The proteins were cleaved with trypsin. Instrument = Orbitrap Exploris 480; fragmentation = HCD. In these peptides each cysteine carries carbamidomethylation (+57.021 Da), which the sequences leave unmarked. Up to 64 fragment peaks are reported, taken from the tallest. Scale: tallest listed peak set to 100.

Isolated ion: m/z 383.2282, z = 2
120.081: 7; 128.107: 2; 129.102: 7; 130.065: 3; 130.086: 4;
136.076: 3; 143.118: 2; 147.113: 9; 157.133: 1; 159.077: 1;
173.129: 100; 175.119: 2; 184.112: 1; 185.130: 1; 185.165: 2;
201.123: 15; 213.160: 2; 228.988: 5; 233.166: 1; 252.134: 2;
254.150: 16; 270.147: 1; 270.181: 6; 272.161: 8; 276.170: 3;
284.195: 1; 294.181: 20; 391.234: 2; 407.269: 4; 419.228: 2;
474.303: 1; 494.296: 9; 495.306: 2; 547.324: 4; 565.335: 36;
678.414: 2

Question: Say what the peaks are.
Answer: 120.08 imm F; 129.10 y1-H2O; 130.09 y1-NH3; 147.11 y1; 157.13 internal LA-CO; 159.08 internal AS; 173.13 a2; 185.13 internal LA; 201.12 b2; 254.15 b3-H2O; 272.16 b3; 276.17 y2-H2O; 294.18 y2; 407.27 y3; 419.23 internal ASLF; 494.30 y4; 547.32 y5-H2O; 565.34 y5; 678.41 y6

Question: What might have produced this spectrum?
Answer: SLASLFK
Certainty: confident
Alternative assignments: none found

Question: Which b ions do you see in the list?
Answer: b2 and b3.

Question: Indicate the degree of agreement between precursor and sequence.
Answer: That is an error of -1.8 ppm, since the calculated m/z is 383.2289.

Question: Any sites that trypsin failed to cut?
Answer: Missed sites: 0.